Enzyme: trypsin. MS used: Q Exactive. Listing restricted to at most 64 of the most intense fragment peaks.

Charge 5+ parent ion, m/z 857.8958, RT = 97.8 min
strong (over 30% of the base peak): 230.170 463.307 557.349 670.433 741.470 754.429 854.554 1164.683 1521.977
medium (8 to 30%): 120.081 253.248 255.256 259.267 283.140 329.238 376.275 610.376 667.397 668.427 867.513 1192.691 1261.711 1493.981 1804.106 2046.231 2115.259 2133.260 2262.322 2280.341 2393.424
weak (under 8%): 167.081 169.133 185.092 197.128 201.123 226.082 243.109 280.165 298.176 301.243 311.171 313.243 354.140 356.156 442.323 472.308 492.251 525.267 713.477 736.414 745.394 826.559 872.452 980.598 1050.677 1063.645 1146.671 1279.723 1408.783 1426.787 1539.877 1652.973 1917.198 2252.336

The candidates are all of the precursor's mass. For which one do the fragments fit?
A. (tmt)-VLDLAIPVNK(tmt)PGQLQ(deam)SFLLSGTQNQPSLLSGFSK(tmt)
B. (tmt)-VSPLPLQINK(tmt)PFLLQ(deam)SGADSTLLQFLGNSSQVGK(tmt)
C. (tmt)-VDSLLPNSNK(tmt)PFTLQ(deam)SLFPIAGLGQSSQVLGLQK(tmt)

A fits best. Ion types: b and y; matched: 22 for A, 3 for B and 3 for C.

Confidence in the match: very likely, 95%
Peak labels:
m/z 376.275: y(1)
m/z 463.307: y(2)
m/z 610.376: y(3)
m/z 667.397: y(4)
m/z 754.429: y(5)
m/z 867.513: y(6)
m/z 980.598: y(7)
m/z 1164.683: y(9)
m/z 329.238: b(1)
m/z 442.323: b(2)
m/z 557.349: b(3)
m/z 670.433: b(4)
m/z 741.470: b(5)
m/z 854.554: b(6)
m/z 1050.677: b(8)
m/z 1521.977: b(10)
m/z 1804.106: b(13)
m/z 1917.198: b(14)
m/z 2046.231: b(15)
m/z 2133.260: b(16)
m/z 2280.341: b(17)
m/z 2393.424: b(18)
m/z 736.414: y(5)-H2O
m/z 1146.671: y(9)-H2O
m/z 2115.259: b(16)-H2O
m/z 2262.322: b(17)-H2O
m/z 301.243: a(1)
m/z 713.477: a(5)
m/z 826.559: a(6)
m/z 1493.981: a(10)
m/z 2252.336: a(17)
m/z 167.081: internal-PS-H2O
m/z 169.133: internal-PV-CO
m/z 185.092: internal-PS
m/z 197.128: internal-PV
m/z 201.123: internal-LS
m/z 243.109: internal-QN
m/z 280.165: internal-PSL-H2O
m/z 283.140: internal-PGQ
m/z 298.176: internal-PSL
m/z 311.171: internal-PVN
m/z 472.308: internal-NK(tmt)
m/z 525.267: internal-PGQLQ(deam)
m/z 668.427: internal-PVNK(tmt)
m/z 120.081: imm F
m/z 230.170: cleaved tag